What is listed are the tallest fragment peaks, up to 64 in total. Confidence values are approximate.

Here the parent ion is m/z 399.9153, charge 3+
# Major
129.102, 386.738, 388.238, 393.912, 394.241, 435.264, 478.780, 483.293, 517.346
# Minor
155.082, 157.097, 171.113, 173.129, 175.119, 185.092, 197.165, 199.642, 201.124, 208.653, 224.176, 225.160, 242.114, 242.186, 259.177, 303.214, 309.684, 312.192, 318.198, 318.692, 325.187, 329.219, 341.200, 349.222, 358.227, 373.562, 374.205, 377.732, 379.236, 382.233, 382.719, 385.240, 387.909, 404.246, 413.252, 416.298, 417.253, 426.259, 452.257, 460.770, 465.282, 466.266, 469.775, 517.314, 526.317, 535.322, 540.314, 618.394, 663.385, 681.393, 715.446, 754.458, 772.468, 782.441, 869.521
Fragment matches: 155.082 [int(PG)] | 157.097 [int(SP-CO)] | 173.129 [int(LS-CO)] | 175.119 [y1] | 185.092 [int(SP)] | 201.124 [int(LS)] | 208.653 [y3++] | 224.176 [b2-H2O] | 225.160 [b2-NH3] | 242.114 [int(SPG)] | 242.186 [b2] | 259.177 [y4++] | 303.214 [y2] | 312.192 [b3-NH3] | 329.219 [b3] | 341.200 [b7++] | 349.222 [y6-H2O++] | 358.227 [y6++] | 377.732 [y7-H2O++] | 382.719 [b8-H2O++] | 386.738 [y7++] | 393.912 [precursor-H2O+++] | 394.241 [precursor-NH3+++] | 416.298 [y3] | 426.259 [y8-H2O++] | 435.264 [y8++] | 465.282 [b5-H2O] | 466.266 [b5-NH3] | 469.775 [y9-H2O++] | 478.780 [y9++] | 483.293 [b5] | 517.346 [y4] | 526.317 [y10-H2O++] | 535.322 [y10++] | 618.394 [y5] | 663.385 [b7-H2O] | 681.393 [b7] | 715.446 [y6] | 754.458 [y7-H2O] | 772.468 [y7] | 782.441 [b8] | 869.521 [y8]
Interpretation: KLSPGPTTLKR
Confidence: 99%
Not ruled out: n/a
Calculated mass: 1196.7241 Da | Precursor mass error: -0.0 ppm | Explained intensity: 82% | Backbone bonds with an ion: 10 of 10 | Precursor neutral mass: 1196.724 Da | Stretches of unproven order: none

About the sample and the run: The sample: run type: standard. Precursor fragmentation: HCD. The peptides are synthetic standards.